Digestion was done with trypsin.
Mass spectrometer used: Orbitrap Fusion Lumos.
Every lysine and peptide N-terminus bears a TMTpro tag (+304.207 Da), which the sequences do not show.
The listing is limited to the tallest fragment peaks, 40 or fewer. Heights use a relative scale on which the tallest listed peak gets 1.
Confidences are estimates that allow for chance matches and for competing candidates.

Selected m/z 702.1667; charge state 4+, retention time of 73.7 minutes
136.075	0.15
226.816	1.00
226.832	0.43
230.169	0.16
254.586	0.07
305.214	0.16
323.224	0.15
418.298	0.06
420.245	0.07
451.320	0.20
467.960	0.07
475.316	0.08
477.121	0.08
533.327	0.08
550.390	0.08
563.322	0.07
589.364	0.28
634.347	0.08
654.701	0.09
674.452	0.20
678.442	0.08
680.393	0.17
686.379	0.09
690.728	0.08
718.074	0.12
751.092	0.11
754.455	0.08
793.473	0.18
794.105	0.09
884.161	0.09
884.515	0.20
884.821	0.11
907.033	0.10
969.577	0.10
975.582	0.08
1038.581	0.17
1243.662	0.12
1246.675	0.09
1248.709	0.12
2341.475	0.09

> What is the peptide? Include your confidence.
DIFLLSPDAGAKPGHQVK
Conf.: very strong, 99%
Other possibilities: none close

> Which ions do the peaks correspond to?
451.320 is y(1) | 793.473 is b(4) | 680.393 is b(3) | 305.214 is intact tag | 969.577 is y(6) | 907.033 is y(12)(2+) | 975.582 is b(6)-H2O | 533.327 is b(2) | 550.390 is y(2) | 678.442 is y(3) | 420.245 is b(1) | 467.960 is y(7)(3+)

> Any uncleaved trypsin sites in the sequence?
Zero.